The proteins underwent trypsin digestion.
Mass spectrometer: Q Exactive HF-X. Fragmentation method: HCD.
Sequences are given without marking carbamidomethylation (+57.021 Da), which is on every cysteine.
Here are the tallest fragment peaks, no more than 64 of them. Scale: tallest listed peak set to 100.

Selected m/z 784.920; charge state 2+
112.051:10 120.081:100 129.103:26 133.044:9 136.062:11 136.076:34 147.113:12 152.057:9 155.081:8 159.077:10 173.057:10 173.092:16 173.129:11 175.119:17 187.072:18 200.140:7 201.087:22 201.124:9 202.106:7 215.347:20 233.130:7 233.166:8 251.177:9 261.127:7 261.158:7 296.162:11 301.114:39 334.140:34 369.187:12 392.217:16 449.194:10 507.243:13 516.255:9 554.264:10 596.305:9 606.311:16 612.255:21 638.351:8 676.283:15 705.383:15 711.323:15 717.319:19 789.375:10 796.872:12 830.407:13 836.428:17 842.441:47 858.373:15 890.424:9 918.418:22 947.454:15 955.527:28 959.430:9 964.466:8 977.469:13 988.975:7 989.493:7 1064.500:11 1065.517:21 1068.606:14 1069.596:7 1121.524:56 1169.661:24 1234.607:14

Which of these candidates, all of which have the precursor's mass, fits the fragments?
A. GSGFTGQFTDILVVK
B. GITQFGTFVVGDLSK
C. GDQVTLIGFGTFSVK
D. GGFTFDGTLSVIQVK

Option C, GDQVTLIGFGTFSVK. How many b and y ions match? 1 for A, 1 for B, 8 for C and 1 for D.

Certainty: secure
Matched peaks:
mz,ion
120.081,Imm-F
129.103,y1-H2O
147.113,y1
173.057,b2
301.114,b3
596.305,b6-H2O
638.351,y6
842.441,y8
955.527,y9
1068.606,y10
1169.661,y11
Probable co-eluting peptide: DAFLGSFLYEYSR, charge 2, m/z 784.38; its peaks: y1 175.119, b2 187.072, b3 334.140, y5 717.319, y6 830.407, y7 977.469, y8 1064.500, y9 1121.524, y10 1234.607